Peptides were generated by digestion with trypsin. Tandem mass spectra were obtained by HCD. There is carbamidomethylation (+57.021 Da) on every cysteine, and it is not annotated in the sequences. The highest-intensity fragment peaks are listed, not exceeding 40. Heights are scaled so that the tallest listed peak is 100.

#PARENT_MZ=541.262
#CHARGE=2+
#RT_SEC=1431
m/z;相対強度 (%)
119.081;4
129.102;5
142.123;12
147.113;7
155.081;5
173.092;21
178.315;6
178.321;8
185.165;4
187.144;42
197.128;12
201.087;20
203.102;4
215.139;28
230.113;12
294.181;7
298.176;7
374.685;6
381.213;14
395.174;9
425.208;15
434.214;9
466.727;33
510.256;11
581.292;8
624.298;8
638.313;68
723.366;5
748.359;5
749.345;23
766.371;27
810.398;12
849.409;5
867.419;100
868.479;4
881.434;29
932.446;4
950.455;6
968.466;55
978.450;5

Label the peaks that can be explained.
- 147.113: y1
- 294.181: y2
- 510.256: y4
- 624.298: y5
- 723.366: y6
- 810.398: y7
- 881.434: y8
- 201.087: b2
- 129.102: y1-H2O
- 173.092: a2

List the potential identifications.
AEASVNDTFK
Certainty: 99%
Runners-up: none found
Another precursor seems to contribute: ITTQGAESFK/2 at m/z 541.28, with b2 215.139, y3 381.213, y5 581.292, y6 638.313, y7 766.371, y8 867.419, y9 968.466